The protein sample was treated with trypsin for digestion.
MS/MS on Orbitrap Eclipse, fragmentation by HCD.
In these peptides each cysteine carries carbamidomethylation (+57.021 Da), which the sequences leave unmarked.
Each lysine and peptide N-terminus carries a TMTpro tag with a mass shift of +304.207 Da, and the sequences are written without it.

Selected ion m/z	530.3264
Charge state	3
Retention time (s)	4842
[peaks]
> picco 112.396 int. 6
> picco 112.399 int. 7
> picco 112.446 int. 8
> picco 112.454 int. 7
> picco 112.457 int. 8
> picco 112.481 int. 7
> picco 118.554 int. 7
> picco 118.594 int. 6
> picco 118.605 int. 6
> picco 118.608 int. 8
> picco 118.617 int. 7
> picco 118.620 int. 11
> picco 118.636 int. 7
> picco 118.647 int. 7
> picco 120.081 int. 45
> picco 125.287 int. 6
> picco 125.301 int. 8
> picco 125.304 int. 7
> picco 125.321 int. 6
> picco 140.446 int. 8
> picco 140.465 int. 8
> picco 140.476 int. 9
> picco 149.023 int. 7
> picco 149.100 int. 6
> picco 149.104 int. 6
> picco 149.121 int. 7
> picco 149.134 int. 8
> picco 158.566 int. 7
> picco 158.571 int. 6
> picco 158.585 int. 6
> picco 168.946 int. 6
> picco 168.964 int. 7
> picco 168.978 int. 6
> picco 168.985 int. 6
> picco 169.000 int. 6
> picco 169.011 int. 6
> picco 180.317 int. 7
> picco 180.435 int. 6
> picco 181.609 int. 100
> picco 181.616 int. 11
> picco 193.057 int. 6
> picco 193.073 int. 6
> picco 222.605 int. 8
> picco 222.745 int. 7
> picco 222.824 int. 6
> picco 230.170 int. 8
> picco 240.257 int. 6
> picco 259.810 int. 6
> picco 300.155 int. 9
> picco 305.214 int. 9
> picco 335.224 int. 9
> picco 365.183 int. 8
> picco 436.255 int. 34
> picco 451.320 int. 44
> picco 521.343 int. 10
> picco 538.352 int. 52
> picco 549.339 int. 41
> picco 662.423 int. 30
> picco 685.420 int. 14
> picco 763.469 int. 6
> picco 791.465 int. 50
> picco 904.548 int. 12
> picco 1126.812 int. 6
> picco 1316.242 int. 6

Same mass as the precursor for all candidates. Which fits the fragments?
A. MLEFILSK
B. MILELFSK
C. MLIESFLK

B, namely MILELFSK.

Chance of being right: 99%
Ion assignments: 120.08 [Imm-F]; 305.21 [cleaved tag]; 436.26 [b1]; 451.32 [y1]; 521.34 [a2]; 538.35 [y2]; 549.34 [b2]; 662.42 [b3]; 685.42 [y3]; 763.47 [a4]; 791.47 [b4]; 904.55 [b5]